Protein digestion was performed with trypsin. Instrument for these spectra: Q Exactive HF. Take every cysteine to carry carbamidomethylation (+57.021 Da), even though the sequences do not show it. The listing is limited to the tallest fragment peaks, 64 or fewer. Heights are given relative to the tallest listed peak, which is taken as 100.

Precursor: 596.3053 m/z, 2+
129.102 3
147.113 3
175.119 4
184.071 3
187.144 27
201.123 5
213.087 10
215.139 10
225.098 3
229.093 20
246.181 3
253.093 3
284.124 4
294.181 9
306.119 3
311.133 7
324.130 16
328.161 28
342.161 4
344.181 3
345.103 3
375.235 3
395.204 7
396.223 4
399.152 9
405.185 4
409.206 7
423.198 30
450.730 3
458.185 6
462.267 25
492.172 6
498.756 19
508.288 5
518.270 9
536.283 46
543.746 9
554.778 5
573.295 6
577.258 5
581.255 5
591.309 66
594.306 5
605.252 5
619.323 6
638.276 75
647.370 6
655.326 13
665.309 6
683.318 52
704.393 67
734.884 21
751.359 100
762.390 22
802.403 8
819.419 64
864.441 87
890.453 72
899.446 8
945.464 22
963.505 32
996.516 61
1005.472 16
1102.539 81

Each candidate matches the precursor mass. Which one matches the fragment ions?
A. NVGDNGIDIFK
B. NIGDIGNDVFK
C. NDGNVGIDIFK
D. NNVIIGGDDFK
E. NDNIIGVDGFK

NNVIIGGDDFK, candidate D.

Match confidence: secure
Matched peaks:
ion	m/z
y1	147.113
y2	294.181
y3	409.206
y5	581.255
y6	638.276
y7	751.359
y8	864.441
y9	963.505
b2	229.093
b3	328.161
y1-H2O	129.102
b3-NH3	311.133
internal GGDD	345.103